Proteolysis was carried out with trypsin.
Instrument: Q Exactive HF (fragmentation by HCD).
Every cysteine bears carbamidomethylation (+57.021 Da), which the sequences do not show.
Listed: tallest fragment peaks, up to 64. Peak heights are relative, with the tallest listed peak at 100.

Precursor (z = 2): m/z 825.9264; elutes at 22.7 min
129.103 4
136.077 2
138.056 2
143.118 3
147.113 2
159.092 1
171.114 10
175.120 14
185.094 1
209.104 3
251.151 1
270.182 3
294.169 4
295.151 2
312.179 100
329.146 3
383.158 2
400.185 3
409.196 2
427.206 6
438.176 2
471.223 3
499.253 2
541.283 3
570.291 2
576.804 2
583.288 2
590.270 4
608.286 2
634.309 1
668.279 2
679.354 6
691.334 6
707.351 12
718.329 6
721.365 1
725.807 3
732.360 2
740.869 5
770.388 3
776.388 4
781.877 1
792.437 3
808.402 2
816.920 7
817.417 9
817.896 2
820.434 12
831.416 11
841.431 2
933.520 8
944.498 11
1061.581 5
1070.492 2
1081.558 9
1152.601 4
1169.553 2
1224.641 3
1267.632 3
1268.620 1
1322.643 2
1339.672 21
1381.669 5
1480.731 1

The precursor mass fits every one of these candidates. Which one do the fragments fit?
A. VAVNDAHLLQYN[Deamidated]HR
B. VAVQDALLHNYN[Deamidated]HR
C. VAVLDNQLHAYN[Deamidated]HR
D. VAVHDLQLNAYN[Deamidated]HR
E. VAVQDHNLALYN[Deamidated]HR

Candidate A, VAVNDAHLLQYN[Deamidated]HR. Matched fragment ions of the b and y series: 28 for A, 14 for B, 14 for C, 14 for D and 14 for E.

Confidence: 99%
Interpreted peaks: y2 (312.179) | b12 (1339.672) | y1 (175.120) | b7 (707.351) | b8 (820.434) | y6 (831.416) | y7 (944.498) | b2 (171.114) | y8 (1081.558) | parent-NH3²⁺ (817.417) | b9 (933.520) | parent-H2O²⁺ (816.920) | a7 (679.354) | y5 (718.329) | y3 (427.206) | y11²⁺ (691.334) | y12²⁺ (740.869) | b10 (1061.581) | y11 (1381.669) | y9 (1152.601) | y4 (590.270) | y2-H2O (294.169) | y13²⁺ (776.388) | a2 (143.118) | a8 (792.437) | internal AVND (400.185) | y10 (1267.632) | b11 (1224.641) | internal VND (329.146) | internal AH (209.104) | b3 (270.182) | y8²⁺ (541.283) | b5 (499.253) | y9²⁺ (576.804) | imm. Y (136.077) | y2-NH3 (295.151) | b12-NH3 (1322.643) | internal NDAH (438.176) | b6 (570.291) | y12-NH3²⁺ (732.360) | y3-H2O (409.196) | internal HL (251.151) | y12 (1480.731) | y10²⁺ (634.309)